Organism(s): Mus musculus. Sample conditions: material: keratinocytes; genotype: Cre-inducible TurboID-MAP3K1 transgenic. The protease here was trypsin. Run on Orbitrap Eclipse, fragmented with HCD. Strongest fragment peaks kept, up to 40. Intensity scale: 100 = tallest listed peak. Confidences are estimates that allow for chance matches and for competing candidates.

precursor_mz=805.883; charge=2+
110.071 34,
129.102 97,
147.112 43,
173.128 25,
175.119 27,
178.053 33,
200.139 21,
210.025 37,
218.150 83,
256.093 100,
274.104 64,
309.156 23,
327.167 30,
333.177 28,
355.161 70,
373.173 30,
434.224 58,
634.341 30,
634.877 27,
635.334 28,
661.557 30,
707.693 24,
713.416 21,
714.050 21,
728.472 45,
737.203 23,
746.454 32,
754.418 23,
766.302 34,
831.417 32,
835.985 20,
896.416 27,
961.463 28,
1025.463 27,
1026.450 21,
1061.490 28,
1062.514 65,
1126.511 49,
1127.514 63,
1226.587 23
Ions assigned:
mz,ion
147.11,y1 +K
218.15,y2 +A
333.18,y3 +D
434.22,y4 +T
634.34,y6 +SL
896.42,y8 +N[Deamidated]M[Oxidation]
129.10,y1-H2O
200.14,a2
First choice: INGTVTEN[Deamidated]M[Oxidation]SLTDAK
Est. probability: 98%
Formula: C65H111N17O28S
Calculated mass: 1609.7505 Da
Cleavages seen: 6 of 14
From protein: Tight junction protein 1 (Tjp1, P39447)
Organism: Mus musculus
Order taken from the database: I1-E7, N8-M9, S10-L11